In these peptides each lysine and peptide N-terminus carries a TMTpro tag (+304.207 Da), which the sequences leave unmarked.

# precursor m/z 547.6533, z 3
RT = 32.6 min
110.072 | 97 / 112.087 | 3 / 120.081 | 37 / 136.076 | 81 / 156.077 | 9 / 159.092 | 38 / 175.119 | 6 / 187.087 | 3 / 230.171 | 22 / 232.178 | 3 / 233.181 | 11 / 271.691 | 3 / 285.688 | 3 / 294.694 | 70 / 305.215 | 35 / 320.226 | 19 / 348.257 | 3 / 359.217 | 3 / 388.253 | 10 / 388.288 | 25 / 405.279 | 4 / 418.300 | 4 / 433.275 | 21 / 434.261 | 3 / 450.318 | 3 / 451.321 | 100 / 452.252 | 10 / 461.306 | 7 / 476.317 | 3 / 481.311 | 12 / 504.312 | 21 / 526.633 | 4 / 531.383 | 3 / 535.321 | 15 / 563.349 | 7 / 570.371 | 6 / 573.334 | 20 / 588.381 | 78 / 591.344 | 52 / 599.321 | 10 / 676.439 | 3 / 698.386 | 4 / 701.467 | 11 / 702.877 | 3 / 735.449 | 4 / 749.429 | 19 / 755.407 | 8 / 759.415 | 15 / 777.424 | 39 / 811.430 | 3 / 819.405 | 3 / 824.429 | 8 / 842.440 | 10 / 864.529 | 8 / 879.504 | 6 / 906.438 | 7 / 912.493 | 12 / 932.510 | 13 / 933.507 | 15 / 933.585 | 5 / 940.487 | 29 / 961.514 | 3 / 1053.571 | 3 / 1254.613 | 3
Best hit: QASWYIHK, firm, 99%
Elemental formula: C65[13C]14H119N15[15N]4O18 | Matched intensity: 70% | Protein match: Dihydropyrimidine dehydrogenase [NADP(+)] (Dpyd, Q8CHR6) | Residues: 498-505 | Protein's organism: Mus musculus
What each peak is: y1+ at 451.32, Imm-H at 110.07, Imm-Y at 136.08, y2+ at 588.38, y2++ at 294.69, b3+ at 591.34, b4+ at 777.42, Imm-W at 159.09, cleaved tag at 305.22, b5+ at 940.49, b2+ at 504.31, b1+ at 433.28, b3-H2O+ at 573.33, a4+ at 749.43, b4-H2O+ at 759.42, a5+ at 912.49, y3+ at 701.47, y4+ at 864.53, a3+ at 563.35, y2-H2O+ at 570.37, a1+ at 405.28, b6+ at 1053.57, a2+ at 476.32

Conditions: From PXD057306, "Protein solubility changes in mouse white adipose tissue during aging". Origin (species): Mus musculus. Experimental condition: run type: fraction series; material: white adipose tissue; fraction: basic pH reverse phase fraction 40. Digestion of the proteins employed trypsin. The instrument in this experiment was Q Exactive HF; ions were fragmented by HCD.